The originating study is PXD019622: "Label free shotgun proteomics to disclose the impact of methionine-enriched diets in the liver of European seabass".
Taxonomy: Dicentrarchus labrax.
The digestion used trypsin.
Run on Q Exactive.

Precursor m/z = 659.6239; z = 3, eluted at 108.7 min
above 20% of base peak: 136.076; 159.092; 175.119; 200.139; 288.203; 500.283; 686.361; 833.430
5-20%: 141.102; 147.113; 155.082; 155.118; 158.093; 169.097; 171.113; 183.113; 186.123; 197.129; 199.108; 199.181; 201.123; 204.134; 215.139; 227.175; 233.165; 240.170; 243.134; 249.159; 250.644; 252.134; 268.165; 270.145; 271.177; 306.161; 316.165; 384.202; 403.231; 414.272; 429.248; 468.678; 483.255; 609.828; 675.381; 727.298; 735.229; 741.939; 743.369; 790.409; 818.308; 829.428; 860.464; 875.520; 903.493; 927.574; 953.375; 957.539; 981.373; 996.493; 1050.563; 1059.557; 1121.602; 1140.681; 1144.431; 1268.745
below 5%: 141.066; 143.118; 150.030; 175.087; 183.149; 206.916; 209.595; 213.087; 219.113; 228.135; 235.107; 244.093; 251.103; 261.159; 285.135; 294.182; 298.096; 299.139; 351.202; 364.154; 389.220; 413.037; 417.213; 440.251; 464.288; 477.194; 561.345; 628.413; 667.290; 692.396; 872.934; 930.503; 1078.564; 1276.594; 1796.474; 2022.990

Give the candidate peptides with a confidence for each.
VFHC[+57.0215]NC[+57.0215]YYFWPDLR
Estimated probability: 0.99

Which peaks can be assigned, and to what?
- imm. Y, 136.08
- y1-NH3, 158.09
- imm. W, 159.09
- y1, 175.12
- internal PD, 213.09
- y4++, 250.64
- y2-NH3, 271.18
- internal FH, 285.14
- y2, 288.20
- internal HC[+57.0215], 298.10
- b3, 384.20
- y3, 403.23
- y6++, 417.21
- y4-NH3, 483.26
- y4, 500.28
- y5, 686.36
- b6, 818.31
- y6, 833.43
- a7, 953.38
- b7, 981.37
- y7, 996.49
- b8, 1144.43

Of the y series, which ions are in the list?
y1, y2, y3, y4, y5, y6 and y7.